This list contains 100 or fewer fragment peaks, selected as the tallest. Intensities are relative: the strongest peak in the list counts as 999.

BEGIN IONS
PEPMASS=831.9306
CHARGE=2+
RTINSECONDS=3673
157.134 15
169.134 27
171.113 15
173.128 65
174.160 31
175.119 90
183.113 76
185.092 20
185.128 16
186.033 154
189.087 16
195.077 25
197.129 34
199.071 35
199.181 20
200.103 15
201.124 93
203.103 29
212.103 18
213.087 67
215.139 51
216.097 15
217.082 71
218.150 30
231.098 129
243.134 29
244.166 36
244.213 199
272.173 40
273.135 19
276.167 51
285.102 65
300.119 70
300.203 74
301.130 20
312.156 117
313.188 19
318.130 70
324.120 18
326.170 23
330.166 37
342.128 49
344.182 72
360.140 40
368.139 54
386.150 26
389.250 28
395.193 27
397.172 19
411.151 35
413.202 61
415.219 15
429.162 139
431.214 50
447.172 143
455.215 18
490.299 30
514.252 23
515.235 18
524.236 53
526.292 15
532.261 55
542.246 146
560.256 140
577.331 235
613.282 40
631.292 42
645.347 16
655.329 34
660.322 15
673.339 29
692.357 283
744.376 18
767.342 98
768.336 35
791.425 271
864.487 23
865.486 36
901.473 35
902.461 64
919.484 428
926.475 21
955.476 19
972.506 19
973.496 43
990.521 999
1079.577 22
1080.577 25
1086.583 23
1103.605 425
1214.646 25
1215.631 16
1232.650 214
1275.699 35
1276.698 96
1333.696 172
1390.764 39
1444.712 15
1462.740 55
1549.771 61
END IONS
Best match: ISETEIAQVDSTITR (99%)
Modifications: none; Monoisotopic mass: 1661.8472 Da; Precursor mass error: -0.3 ppm; Bonds covered: 14 of 14; From protein: AP-5 complex subunit zeta-1 C-terminal TPR domain-containing protein (EHI_178870, C4LUV1); Protein's organism: Entamoeba histolytica; Neutral mass: 1661.847 Da; Order not shown by the fragments: none
Marked peaks:
990.521	y(9)
919.484	y(8)
1103.605	y(10)
692.357	y(6)
791.425	y(7)
577.331	y(5)
1232.650	y(11)
1333.696	y(12)
542.246	b(5)-H2O
447.172	internal SETE
560.256	b(5)
231.098	internal ET
312.156	b(3)-H2O
201.124	b(2)
175.119	y(1)
183.113	b(2)-H2O
344.182	internal TEI
217.082	internal SE
300.119	internal SET-H2O
318.130	internal SET
213.087	internal ET-H2O
173.128	a(2)
902.461	y(8)-NH3
413.202	b(4)-H2O
1549.771	y(14)
1462.740	y(13)
532.261	a(5)
276.167	y(2)
215.139	internal TI
431.214	b(4)
342.128	internal ETE-H2O
973.496	y(9)-NH3
360.140	internal ETE
330.166	b(3)
901.473	y(8)-H2O
199.071	internal SE-H2O
197.129	internal TI-H2O
655.329	b(6)-H2O
490.299	y(4)
203.103	internal ET-CO
673.339	b(6)
243.134	internal EI
389.250	y(3)
1214.646	y(11)-H2O
1086.583	y(10)-NH3
326.170	internal TEI-H2O
972.506	y(9)-H2O
313.188	internal IAQ
744.376	b(7)
185.128	internal IA
645.347	a(6)
1215.631	y(11)-NH3
189.087	internal ST
157.134	internal IA-CO
200.103	internal AQ
415.219	internal TEIA

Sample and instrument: Organism: Entamoeba histolytica HM-1:IMSS. Sample details: strain: HM-1:IMSS; material: trophozoites; genotype: empty vector (pEhEx-HA mock); treatment: DSP crosslinking; medium: BIS medium; extract: anti-HA co-immunoprecipitation eluate. Protein digestion was performed with trypsin. Acquisition instrument: Orbitrap Fusion Lumos.